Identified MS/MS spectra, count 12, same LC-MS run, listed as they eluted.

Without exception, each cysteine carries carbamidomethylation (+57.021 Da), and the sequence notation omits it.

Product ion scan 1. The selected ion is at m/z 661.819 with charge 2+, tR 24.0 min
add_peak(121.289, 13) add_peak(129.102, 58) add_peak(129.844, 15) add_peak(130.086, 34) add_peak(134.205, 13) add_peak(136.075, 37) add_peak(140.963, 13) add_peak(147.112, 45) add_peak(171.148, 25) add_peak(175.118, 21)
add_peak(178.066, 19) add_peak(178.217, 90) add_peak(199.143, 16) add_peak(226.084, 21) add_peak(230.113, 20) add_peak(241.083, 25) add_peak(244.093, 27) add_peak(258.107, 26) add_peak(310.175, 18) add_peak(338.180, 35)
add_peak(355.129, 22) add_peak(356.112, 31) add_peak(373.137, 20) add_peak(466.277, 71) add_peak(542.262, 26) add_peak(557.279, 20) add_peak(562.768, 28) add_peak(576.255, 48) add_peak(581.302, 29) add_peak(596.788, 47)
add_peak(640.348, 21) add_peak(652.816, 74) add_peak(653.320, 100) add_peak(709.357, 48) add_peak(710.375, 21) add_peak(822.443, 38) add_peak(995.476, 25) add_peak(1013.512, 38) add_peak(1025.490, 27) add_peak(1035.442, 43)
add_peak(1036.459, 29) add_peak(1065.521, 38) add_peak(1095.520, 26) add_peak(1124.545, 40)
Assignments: 129.10 [y1-H2O], 130.09 [y1-NH3], 136.08 [imm Y], 147.11 [y1], 230.11 [a2], 241.08 [b2-NH3], 258.11 [b2], 355.13 [b3-H2O], 356.11 [b3-NH3], 373.14 [b3], 466.28 [y3], 581.30 [y4], 652.82 [prec-H2O²⁺], 653.32 [prec-H2O²⁺+i], 709.36 [y5], 822.44 [y6], 1065.52 [y8]
ID: QEDQLQDYRK
Match probability: 99%
Other contenders: none in contention
Molecular formula: C55H87N17O21
Protein: Protein GOLM2 (GOLM2, Q6P4E1)

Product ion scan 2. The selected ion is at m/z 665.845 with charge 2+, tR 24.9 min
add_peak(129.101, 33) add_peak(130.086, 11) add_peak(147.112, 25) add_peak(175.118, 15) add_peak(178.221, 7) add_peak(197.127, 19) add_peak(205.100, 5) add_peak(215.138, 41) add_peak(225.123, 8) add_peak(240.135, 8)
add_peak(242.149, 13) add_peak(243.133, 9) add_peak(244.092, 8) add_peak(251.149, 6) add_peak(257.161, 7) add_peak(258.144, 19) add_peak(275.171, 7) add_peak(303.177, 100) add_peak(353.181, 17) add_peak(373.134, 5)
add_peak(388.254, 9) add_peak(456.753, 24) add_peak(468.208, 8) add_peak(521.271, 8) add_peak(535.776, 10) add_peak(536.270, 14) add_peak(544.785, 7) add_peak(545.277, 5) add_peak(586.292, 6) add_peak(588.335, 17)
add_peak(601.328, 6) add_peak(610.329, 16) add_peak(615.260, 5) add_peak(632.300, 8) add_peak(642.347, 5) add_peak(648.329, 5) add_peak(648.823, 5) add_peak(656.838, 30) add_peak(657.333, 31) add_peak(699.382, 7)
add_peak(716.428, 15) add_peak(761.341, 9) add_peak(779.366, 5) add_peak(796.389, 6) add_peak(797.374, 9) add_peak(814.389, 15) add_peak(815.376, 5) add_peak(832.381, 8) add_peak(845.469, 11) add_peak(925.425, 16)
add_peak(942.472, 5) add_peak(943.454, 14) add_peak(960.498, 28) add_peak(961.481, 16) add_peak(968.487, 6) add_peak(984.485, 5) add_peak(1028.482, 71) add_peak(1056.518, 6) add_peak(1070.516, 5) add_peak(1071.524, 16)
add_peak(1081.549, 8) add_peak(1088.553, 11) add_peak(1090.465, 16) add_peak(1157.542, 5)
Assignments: 129.10 [y1-H2O], 130.09 [y1-NH3], 147.11 [y1], 215.14 [a2], 225.12 [b2-H2O], 242.15 [int. LQ], 243.13 [b2], 244.09 [int. QD], 257.16 [y2-H2O], 258.14 [y2-NH3], 275.17 [y2], 353.18 [b3-H2O], 373.13 [int. QDE], 388.25 [y3], 468.21 [b4-H2O], 535.78 [y9-H2O²⁺], 536.27 [y9-NH3²⁺], 544.79 [y9²⁺], 588.34 [y5], 601.33 [y10²⁺], 615.26 [b5], 656.84 [prec-H2O²⁺], 657.33 [prec-NH3²⁺], 716.43 [y6], 796.39 [b7-H2O], 797.37 [b7-NH3], 814.39 [b7], 845.47 [y7], 925.43 [b8-H2O], 960.50 [y8], 1056.52 [b9], 1071.52 [y9-NH3], 1088.55 [y9]
ID: ELQDEKAELQK
Match probability: 99%
Other contenders: none in contention
Molecular formula: C56H95N15O22
Protein: RUN and FYVE domain-containing protein 1 (RUFY1, Q96T51)

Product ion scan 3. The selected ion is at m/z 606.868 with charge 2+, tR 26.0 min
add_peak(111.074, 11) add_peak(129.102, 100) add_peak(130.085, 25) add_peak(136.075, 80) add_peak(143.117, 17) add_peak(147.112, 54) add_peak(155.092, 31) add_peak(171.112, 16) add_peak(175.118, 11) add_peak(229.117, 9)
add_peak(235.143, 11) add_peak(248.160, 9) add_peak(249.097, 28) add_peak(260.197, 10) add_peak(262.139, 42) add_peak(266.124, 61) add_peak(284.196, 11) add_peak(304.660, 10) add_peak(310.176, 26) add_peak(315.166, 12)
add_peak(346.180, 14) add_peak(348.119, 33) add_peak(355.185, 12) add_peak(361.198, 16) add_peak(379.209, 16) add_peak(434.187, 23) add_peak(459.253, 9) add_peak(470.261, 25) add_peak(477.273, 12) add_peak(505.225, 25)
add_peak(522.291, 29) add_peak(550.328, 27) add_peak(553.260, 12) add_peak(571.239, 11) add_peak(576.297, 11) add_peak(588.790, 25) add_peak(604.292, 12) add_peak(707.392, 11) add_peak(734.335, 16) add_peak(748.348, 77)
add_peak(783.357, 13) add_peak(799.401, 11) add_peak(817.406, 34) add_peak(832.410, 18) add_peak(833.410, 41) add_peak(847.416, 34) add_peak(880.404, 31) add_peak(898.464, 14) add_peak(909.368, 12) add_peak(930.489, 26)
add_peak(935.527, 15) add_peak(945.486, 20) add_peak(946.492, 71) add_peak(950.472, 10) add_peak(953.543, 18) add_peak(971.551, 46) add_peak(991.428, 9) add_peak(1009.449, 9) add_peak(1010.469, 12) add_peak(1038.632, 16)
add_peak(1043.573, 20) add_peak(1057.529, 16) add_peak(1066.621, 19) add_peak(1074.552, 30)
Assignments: 129.10 [y1-H2O], 130.09 [y1-NH3], 147.11 [y1], 260.20 [y2], 361.20 [b6-H2O²⁺], 477.27 [b8²⁺], 550.33 [y9²⁺], 935.53 [b8-H2O], 953.54 [b8], 971.55 [y8], 1038.63 [a9], 1066.62 [b9]
ID: IKEDRPITIK
Match probability: 90%
Other contenders: none in contention
Molecular formula: C54H97N15O16
Protein: Vacuolar protein sorting-associated protein 28 homolog (VPS28, Q9UK41)

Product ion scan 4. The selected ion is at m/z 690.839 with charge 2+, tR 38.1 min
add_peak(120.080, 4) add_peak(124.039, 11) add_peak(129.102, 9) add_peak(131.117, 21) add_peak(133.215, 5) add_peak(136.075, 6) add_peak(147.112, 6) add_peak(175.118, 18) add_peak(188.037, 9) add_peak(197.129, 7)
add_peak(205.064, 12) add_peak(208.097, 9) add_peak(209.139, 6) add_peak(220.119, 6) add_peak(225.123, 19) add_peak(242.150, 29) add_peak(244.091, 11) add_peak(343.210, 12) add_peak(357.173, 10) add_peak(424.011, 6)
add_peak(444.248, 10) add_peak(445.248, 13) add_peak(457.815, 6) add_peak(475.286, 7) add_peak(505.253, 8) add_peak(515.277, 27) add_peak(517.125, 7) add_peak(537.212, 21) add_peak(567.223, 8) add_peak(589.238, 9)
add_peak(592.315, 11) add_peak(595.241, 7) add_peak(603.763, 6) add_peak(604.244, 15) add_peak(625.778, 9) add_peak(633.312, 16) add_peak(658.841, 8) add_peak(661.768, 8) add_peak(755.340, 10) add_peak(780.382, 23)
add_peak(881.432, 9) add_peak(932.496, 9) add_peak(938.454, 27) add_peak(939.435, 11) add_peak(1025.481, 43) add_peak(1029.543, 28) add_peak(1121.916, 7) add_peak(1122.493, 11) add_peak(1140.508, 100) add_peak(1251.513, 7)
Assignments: 120.08 [imm F], 175.12 [y1], 205.06 [b2], 343.21 [y3], 515.28 [y9²⁺], 658.84 [prec-CH4SO²⁺], 932.50 [y8], 1029.54 [y9]
ID: GM[+15.9949]FPGEQFKPAR
Match probability: 90%
Other contenders: none in contention
Molecular formula: C62H93N17O17S
Protein: 1-acyl-sn-glycerol-3-phosphate acyltransferase gamma (AGPAT3, Q9NRZ7)

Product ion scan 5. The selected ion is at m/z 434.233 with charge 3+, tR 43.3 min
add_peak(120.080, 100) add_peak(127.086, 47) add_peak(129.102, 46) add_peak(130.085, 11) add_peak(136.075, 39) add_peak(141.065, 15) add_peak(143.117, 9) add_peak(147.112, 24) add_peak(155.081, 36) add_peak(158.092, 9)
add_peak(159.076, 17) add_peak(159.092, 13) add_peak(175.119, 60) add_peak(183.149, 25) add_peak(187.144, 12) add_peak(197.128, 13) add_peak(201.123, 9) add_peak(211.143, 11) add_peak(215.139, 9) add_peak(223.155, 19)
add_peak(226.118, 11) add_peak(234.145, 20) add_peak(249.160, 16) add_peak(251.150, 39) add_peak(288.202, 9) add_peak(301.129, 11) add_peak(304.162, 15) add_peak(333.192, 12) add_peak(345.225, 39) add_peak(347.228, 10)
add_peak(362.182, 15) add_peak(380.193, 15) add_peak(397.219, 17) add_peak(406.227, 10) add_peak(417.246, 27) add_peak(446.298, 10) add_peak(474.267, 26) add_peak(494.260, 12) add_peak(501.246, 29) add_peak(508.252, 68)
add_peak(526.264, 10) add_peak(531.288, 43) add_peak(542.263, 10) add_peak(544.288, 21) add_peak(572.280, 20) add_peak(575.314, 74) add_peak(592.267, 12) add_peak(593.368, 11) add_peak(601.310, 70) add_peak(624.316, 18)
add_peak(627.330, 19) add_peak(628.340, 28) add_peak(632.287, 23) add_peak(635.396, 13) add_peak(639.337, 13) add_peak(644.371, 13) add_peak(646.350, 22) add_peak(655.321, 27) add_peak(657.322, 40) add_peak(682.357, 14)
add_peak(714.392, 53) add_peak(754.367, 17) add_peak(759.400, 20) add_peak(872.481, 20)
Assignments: 158.09 [y1-NH3], 159.08 [a2], 175.12 [y1], 304.16 [y2], 417.25 [y3], 531.29 [y4], 644.37 [y5], 657.32 [b6], 759.40 [y6], 872.48 [y7]
ID: ADNKLDINLER
Match probability: 99%
Other contenders: none in contention
Molecular formula: C54H93N17O20
Protein: Coiled-coil domain-containing protein 90B, mitochondrial (CCDC90B, Q9GZT6)

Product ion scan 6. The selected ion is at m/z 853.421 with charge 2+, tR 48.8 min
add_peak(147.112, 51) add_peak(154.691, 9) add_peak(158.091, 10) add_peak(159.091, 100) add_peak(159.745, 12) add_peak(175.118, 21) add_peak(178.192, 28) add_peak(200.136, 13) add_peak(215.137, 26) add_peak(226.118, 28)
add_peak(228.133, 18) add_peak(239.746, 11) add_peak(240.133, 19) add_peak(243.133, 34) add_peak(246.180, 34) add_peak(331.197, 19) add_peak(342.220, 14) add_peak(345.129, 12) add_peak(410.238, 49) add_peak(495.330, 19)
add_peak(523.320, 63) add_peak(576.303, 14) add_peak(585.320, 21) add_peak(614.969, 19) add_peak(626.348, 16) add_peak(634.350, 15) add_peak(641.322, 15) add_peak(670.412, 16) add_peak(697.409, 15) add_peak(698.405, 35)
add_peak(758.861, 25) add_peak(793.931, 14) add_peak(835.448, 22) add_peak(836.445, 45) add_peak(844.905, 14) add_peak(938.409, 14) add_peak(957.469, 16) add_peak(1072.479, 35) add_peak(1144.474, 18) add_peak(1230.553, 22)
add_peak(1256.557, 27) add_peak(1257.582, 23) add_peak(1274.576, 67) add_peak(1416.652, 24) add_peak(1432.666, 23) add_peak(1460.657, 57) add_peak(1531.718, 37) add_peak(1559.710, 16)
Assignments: 147.11 [y1], 159.09 [imm W], 215.14 [a2], 243.13 [b2], 246.18 [y2], 634.35 [y5], 844.91 [prec-NH3²⁺], 1072.48 [b9], 1256.56 [b11-H2O], 1274.58 [b11], 1432.67 [a12], 1460.66 [b12], 1559.71 [b13]
ID: ELIENSRDDTTWVK
Match probability: 90%
Other contenders: none in contention
Molecular formula: C73H116N20O27
Protein: Microtubule-actin cross-linking factor 1, isoforms 6/7 (MACF1, O94854)

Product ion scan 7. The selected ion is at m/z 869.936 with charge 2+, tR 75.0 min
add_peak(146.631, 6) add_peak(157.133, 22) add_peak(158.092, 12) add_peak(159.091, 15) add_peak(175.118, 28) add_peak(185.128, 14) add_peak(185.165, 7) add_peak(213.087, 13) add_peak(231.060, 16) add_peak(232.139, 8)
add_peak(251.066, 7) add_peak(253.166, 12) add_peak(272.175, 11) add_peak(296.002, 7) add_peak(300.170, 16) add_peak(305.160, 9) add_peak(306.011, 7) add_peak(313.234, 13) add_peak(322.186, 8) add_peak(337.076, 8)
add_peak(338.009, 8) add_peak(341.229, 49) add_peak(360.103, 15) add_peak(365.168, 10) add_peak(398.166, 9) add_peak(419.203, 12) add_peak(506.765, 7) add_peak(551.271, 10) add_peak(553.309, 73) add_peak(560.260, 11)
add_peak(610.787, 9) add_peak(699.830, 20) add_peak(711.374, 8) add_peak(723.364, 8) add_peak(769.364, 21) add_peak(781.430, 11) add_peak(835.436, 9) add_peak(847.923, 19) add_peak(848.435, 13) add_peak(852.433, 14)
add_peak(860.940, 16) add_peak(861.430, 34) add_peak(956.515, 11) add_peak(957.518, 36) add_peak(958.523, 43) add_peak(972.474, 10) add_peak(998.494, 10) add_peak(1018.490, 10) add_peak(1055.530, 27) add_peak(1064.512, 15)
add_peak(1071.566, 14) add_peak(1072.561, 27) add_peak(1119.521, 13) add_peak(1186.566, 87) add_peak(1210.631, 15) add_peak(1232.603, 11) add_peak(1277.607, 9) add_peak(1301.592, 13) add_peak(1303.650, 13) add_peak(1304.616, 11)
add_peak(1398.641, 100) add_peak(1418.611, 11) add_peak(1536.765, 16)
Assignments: 157.13 [a2], 158.09 [y1-NH3], 175.12 [y1], 185.13 [b2], 213.09 [int. PD], 305.16 [y2-NH3], 313.23 [a3], 322.19 [y2], 341.23 [b3], 419.20 [y3-NH3], 553.31 [b5], 560.26 [b10²⁺], 699.83 [y12²⁺], 723.36 [b7-H2O], 769.36 [y13-NH3²⁺], 835.44 [y7], 860.94 [prec-H2O²⁺], 861.43 [prec-NH3²⁺], 998.49 [y8], 1018.49 [b9], 1055.53 [y9], 1119.52 [b10], 1186.57 [y10], 1232.60 [b11], 1301.59 [y11], 1303.65 [b12], 1398.64 [y12]
ID: ALRPDMGYNTLANFR
Match probability: 99%
Other contenders: none in contention
Molecular formula: C76H119N23O22S
Protein: Serine/threonine-protein kinase Nek7 (NEK7, Q8TDX7)

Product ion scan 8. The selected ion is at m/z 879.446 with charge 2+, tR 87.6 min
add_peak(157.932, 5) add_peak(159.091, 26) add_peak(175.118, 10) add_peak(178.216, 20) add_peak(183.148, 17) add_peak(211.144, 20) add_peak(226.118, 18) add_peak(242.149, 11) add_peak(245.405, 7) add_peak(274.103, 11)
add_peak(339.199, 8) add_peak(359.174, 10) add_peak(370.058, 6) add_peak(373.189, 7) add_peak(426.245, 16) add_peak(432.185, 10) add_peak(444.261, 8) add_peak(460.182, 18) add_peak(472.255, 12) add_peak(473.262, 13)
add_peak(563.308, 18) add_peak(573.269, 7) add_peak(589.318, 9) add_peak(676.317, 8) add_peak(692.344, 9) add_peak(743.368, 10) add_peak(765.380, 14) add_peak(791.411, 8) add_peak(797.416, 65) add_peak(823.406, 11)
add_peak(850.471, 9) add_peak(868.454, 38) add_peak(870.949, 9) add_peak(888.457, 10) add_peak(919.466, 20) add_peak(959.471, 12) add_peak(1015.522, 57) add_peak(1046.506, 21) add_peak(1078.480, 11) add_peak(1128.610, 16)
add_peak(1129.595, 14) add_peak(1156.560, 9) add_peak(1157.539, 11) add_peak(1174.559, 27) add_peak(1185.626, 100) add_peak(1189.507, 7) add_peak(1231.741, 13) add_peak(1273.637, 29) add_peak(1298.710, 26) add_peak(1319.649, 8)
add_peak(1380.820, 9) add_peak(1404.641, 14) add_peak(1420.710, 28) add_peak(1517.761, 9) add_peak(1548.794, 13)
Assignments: 159.09 [imm W], 175.12 [y1], 274.10 [b3], 426.25 [y4], 432.19 [a4], 460.18 [b4], 563.31 [y5], 573.27 [b5], 743.37 [b7], 791.41 [y14-H2O²⁺], 797.42 [y7], 868.45 [y8], 1015.52 [y9], 1128.61 [y10], 1185.63 [y11], 1298.71 [y12]
ID: SADWLGLFAPHHGPPR
Match probability: 99%
Other contenders: none in contention
Molecular formula: C82H116N24O20
Protein: Acyl-coenzyme A diphosphatase NUDT19 (NUDT19, A8MXV4)

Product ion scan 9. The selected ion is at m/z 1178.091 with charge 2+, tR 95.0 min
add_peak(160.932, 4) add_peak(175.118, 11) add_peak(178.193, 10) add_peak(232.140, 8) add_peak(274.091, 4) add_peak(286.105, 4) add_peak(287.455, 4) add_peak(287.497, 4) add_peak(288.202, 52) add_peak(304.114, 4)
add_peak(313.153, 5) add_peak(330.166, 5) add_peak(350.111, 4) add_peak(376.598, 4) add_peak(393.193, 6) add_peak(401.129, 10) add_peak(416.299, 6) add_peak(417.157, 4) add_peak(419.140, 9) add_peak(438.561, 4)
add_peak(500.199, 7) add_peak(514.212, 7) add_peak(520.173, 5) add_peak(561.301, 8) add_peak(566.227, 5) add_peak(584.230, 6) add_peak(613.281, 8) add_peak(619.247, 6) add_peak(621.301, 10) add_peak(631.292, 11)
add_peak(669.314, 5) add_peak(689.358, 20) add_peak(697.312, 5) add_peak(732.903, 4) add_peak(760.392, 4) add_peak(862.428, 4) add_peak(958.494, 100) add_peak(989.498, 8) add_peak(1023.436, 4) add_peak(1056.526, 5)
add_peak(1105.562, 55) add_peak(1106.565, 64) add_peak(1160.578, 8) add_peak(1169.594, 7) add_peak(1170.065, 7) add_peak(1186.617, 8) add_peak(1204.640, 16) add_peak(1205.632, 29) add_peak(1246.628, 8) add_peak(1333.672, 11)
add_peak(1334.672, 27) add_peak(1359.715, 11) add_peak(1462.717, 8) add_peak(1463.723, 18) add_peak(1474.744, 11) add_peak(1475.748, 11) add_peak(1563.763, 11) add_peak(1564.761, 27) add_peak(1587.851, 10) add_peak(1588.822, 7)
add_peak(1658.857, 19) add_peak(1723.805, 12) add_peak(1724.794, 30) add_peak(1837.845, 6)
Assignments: 175.12 [y1], 416.30 [y3], 584.23 [b7], 669.31 [a8], 697.31 [b8], 989.50 [y8], 1246.63 [y11], 1359.72 [y12], 1462.72 [b16-H2O], 1474.74 [y13], 1475.75 [y13+i], 1658.86 [y15]
ID: GGEDGPAIAIDLSGINETNDLKR
Match probability: 90%
Other contenders: none in contention
Molecular formula: C98H163N29O38
Protein: Plastin-1 (PLS1, Q14651)
Looks chimeric with: VDSDTLCTEEVFPTAGAGTDLR, 2+, precursor 1177.54. Ions: 288.20 [y2], 417.16 [b4], 561.30 [y5], 631.29 [b6], 689.36 [y7], 760.39 [y8], 958.49 [y10], 1105.56 [y11], 1333.67 [y13], 1563.76 [y15]

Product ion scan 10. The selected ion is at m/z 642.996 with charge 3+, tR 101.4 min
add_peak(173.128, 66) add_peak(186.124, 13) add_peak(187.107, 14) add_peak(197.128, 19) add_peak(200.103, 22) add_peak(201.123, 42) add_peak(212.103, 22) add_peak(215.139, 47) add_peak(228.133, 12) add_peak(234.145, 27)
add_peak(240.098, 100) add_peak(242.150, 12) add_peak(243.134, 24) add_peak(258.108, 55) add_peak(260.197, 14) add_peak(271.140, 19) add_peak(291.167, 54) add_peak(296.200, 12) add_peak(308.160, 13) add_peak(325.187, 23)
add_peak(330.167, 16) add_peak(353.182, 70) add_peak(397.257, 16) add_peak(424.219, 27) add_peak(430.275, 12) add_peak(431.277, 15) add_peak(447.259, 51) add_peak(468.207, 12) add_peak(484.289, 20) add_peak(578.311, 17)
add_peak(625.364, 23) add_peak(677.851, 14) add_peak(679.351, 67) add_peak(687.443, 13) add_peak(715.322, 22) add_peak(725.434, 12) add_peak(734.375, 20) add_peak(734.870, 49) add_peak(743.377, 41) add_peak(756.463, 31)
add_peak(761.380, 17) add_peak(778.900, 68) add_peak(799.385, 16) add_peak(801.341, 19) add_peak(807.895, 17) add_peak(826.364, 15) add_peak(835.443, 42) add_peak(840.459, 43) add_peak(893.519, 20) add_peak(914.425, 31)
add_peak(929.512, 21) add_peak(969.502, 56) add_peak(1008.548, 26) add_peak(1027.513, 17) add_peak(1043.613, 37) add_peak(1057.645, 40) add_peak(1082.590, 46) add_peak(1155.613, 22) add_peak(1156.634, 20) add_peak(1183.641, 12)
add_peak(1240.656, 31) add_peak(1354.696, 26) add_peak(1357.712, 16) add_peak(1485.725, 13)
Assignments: 187.11 [y4-NH3²⁺], 197.13 [int. PV], 200.10 [int. AQ], 234.15 [y2], 240.10 [b2-H2O], 242.15 [int. QL], 258.11 [b2], 271.14 [int. AQA], 291.17 [y3], 353.18 [b3-H2O], 424.22 [b4-H2O], 447.26 [y5], 578.31 [y11²⁺], 625.36 [y7-H2O], 679.35 [y13²⁺], 734.38 [y14-H2O²⁺], 734.87 [y14-NH3²⁺], 743.38 [y14²⁺], 756.46 [y8], 778.90 [y15²⁺], 835.44 [y16²⁺], 893.52 [y9], 1008.55 [y10], 1155.61 [y11]
ID: EQLAQAMFDHIPVGVGSK
Match probability: 99%
Other contenders: none in contention
Molecular formula: C85H135N23O26S
Protein: RNA-splicing ligase RtcB homolog (RTCB, Q9Y3I0)
Looks chimeric with: ISIEMNGTLEDQLSHLK, 3+, precursor 643.33. Ions: 201.12 [b2], 260.20 [y2], 397.26 [y3], 484.29 [y4], 725.43 [y6], 840.46 [y7], 969.50 [y8], 1082.59 [y9], 1240.66 [y11], 1354.70 [y12]

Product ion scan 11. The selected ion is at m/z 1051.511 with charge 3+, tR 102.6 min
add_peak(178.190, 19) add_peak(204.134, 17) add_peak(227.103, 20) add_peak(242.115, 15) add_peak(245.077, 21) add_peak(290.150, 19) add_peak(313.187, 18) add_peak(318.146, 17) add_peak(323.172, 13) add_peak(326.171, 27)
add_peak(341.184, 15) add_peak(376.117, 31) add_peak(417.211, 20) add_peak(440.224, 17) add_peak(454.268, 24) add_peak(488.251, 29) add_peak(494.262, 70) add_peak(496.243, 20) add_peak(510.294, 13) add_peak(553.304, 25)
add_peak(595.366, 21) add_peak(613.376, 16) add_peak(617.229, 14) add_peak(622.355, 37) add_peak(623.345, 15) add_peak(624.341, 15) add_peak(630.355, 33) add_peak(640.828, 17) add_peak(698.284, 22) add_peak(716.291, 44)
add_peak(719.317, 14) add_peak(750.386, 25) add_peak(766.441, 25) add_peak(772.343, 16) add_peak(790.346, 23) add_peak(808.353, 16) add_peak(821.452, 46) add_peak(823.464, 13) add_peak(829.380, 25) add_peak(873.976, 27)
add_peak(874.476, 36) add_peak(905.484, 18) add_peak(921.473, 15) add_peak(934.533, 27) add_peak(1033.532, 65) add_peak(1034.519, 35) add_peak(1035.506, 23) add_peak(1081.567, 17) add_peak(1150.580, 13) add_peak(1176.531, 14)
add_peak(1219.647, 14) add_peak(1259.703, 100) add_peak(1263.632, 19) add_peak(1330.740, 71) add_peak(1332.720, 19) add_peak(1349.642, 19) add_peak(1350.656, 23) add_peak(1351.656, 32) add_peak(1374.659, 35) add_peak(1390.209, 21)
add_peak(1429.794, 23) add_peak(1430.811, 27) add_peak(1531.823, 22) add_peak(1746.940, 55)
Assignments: 242.12 [int. PGS], 313.19 [int. LAQ], 318.15 [int. PGY], 326.17 [int. PEV], 341.18 [int. PGSV], 376.12 [b3], 417.21 [int. PGYV], 454.27 [int. PGSVL], 488.25 [int. PGYVA], 494.26 [y4], 510.29 [int. PEVLA], 617.23 [b6], 622.36 [y5], 630.36 [y11²⁺], 698.28 [b7-H2O], 716.29 [b7], 821.45 [y7], 829.38 [b8], 873.98 [y16²⁺], 874.48 [y16²⁺+i], 934.53 [y8], 1259.70 [y11], 1330.74 [y12], 1429.79 [y13], 1746.94 [y16]
ID: MEDPGSVLSTACGTPGYVAPEVLAQKPYSK
Match probability: 90%
Other contenders: none in contention
Molecular formula: C138H218N34O46S2
Protein: Calcium/calmodulin-dependent protein kinase type 1 (CAMK1, Q14012)

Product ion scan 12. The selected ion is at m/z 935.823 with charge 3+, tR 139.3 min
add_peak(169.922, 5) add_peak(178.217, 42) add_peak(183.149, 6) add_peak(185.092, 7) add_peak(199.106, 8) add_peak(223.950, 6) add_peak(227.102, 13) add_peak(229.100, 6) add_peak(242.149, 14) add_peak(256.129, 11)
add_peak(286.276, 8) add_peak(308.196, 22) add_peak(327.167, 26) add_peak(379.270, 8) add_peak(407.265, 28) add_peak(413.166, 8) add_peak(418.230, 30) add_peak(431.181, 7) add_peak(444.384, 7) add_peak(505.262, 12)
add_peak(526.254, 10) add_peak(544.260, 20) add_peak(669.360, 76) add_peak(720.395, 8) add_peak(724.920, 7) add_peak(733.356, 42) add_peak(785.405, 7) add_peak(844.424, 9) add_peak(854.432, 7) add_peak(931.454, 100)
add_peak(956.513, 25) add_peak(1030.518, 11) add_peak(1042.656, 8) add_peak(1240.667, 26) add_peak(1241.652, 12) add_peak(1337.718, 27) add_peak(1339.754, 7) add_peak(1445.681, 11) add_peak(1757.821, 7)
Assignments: 185.09 [int. SP], 199.11 [int. PT], 227.10 [int. PE], 229.10 [int. PM], 242.15 [int. LQ], 308.20 [int. PPL], 407.27 [int. PPLV], 413.17 [b4-H2O], 418.23 [y4], 431.18 [b4], 505.26 [y5], 526.25 [b5-H2O], 544.26 [b5], 669.36 [y13²⁺], 733.36 [y7], 785.41 [b7], 854.43 [b8-H2O], 931.45 [y9], 1030.52 [y10], 1240.67 [y12], 1337.72 [y13]
ID: ETEALLQSIGISPEPPLVPTPMSPSSK
Match probability: 90%
Other contenders: none in contention
Molecular formula: C124H205N29O42S

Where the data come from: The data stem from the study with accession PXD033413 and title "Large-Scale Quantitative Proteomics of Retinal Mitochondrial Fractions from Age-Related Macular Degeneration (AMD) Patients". Source species: Homo sapiens. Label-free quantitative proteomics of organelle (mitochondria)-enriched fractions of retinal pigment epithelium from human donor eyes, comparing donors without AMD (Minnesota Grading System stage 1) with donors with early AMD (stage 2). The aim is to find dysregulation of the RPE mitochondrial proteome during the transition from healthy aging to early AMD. Sample details: material: retinal pigment epithelium, organelle-enriched fraction; clinical group: early AMD (Minnesota Grading System stage 2). Protein digestion was performed with trypsin. The measurements were made on Orbitrap Fusion Lumos.